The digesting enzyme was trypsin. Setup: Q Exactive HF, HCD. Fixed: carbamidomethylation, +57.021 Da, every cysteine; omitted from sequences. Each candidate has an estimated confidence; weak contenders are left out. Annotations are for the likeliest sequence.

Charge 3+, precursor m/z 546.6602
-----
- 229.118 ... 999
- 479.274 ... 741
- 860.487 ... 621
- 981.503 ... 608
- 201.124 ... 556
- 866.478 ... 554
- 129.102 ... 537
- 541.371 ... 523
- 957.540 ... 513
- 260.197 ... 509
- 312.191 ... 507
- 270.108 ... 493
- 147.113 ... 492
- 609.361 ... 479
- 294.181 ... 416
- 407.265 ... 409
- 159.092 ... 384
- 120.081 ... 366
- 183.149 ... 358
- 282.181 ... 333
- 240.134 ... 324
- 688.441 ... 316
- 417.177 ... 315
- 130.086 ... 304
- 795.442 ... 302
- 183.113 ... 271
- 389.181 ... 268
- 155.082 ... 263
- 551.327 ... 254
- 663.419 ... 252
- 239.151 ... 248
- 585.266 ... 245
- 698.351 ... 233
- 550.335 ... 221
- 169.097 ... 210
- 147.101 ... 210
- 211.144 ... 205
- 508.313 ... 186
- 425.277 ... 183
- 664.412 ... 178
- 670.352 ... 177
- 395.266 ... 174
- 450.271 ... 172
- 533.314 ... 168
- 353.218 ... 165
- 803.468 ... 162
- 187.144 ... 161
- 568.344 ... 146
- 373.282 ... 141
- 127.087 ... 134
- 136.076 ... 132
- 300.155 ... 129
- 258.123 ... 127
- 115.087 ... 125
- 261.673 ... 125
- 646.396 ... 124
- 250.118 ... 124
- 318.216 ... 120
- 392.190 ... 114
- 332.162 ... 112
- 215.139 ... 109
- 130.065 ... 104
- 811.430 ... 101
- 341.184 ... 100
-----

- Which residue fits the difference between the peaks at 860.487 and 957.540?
  Between the peaks lies a gap of 97.053, matching proline (P), for which the residue mass is 97.053.

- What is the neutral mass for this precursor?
  1636.959 Da, obtained as 3 × (m/z − 1.00728).

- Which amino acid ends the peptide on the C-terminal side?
  Lysine, written K.

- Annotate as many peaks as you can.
  120.081 b2-H2O^2, 129.102 y1-H2O, 130.086 y1-NH3, 147.113 y1, 169.097 b3-NH3^2, 187.144 y3^2, 239.151 b2-H2O, 240.134 b2-NH3, 260.197 y2, 270.108 internal PGD, 282.181 internal PAI, 294.181 internal PIT-H2O, 312.191 internal PIT, 373.282 y3, 395.266 internal PAIL, 417.177 internal PGDF, 425.277 internal PITI, 450.271 b4-NH3, 479.274 y9^2, 541.371 y5, 550.335 b5-H2O, 568.344 b5, 585.266 internal PGDFPA, 663.419 b6-H2O, 688.441 y6, 803.468 y7, 860.487 y8, 957.540 y9

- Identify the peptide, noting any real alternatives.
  {"QKPITIPGDFPAILK": "high"}

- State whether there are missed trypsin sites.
  Missed cleavages: none.